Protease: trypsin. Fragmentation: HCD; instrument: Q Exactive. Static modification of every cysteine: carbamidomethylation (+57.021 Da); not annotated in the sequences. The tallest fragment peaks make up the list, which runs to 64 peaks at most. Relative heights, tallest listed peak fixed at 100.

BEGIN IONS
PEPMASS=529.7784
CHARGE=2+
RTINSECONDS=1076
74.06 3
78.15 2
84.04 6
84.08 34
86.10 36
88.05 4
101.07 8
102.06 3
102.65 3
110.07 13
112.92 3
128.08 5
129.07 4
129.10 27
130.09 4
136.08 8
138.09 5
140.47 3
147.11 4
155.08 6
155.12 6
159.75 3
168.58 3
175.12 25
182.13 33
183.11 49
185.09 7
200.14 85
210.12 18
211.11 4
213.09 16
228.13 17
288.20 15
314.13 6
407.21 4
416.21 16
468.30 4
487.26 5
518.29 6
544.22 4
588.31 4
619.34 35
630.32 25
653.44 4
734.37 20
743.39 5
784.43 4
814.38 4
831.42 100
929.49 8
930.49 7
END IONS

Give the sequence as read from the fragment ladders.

Charge 2+ and m/z 529.7784 put the neutral mass of the precursor at 1057.542 Da.

For the y series, read from the C-terminus and start from water plus a proton (19.018):
y1 175.12: +156.10 = R
y2 288.20: +113.08 = L/I
y4 518.29: +230.09 = a gap, perhaps E + T, or M + V
y5 619.34: +101.05 = T
y6 734.37: +115.03 = D
y7 831.42: +97.05 = P
y8 930.49: +99.07 = V
Last y ion to MH+: 128.06 = Q

Reading, N- to C-terminus: QVPDT[230.09 Da]LR (unresolved stretches are given as masses). Leu and Ile weigh the same, so both are written L.

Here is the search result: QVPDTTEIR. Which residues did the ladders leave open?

TE weighs 230.090, for the gap of 230.09.
Whole peptide: calculated 1057.540 Da, measured 1057.542.

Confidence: 0.99
Identified fragments:
m/z 175.12: y1
m/z 288.20: y2
m/z 518.29: y4
m/z 619.34: y5
m/z 734.37: y6
m/z 831.42: y7
m/z 416.21: y7++
m/z 930.49: y8
m/z 228.13: b2
m/z 407.21: y7-H2O++
m/z 210.12: b2-H2O
m/z 211.11: b2-NH3
m/z 101.07: a1
m/z 200.14: a2
m/z 185.09: int PD-CO
m/z 213.09: int PD
m/z 314.13: int PDT
m/z 544.22: int PDTTE
m/z 74.06: Imm-T
m/z 84.04: Imm-E-H2O
m/z 86.10: Imm-L/I
m/z 102.06: Imm-E